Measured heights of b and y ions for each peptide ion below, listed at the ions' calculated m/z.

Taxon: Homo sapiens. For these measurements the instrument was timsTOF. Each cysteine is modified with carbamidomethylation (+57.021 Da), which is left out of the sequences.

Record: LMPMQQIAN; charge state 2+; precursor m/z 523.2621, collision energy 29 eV
(317.182 23.6) = y3+,
(342.185 32.1) = b3+,
(445.241 23.8) = y4+,
(473.225 24.4) = b4+,
(573.299 19.5) = y5+,
(601.284 12.6) = b5+,
(729.342 100.0) = b6+,
(801.392 49.3) = y7+,
(842.426 12.9) = b7+,
(913.463 28.0) = b8+

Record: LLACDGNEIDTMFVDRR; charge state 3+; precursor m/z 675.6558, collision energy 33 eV
(520.253 57.3) = y8++,
(698.338 57.3) = y11++,
(726.849 48.4) = y12++,
(784.362 75.1) = y13++,
(823.424 58.6) = y6+,
(864.377 42.7) = y14++,
(899.896 100.0) = y15++,
(956.438 54.8) = y16++

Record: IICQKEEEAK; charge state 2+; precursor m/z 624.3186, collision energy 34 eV
(218.150 53.9) = y2+,
(387.206 50.8) = b3+,
(476.235 43.8) = y4+,
(515.265 50.8) = b4+,
(605.278 59.4) = y5+,
(643.360 100.0) = b5+,
(733.373 32.8) = y6+,
(772.402 43.8) = b6+,
(861.431 68.8) = y7+,
(901.445 33.6) = b7+,
(1021.462 83.6) = y8+,
(1030.487 39.8) = b8+,
(1134.546 23.4) = y9+

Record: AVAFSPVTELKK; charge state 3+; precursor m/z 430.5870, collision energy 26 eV
(275.208 50.9) = y2+,
(388.292 44.8) = y3+,
(389.218 33.9) = b4+,
(407.755 36.4) = y7++,
(451.271 81.2) = y8++,
(476.250 25.5) = b5+,
(517.334 30.9) = y4+,
(524.805 47.9) = y9++,
(573.303 43.0) = b6+,
(618.382 89.7) = y5+,
(672.372 47.3) = b7+,
(717.451 100.0) = y6+,
(814.503 89.1) = y7+,
(901.535 54.0) = y8+,
(1048.604 18.8) = y9+,
(1119.641 51.5) = y10+

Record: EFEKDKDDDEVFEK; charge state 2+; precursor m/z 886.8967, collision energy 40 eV
(406.161 59.2) = b3+,
(651.335 100.0) = y5+,
(881.389 76.8) = y7+,
(892.405 46.4) = b7+,
(1239.538 30.4) = y10+,
(1350.570 44.0) = b11+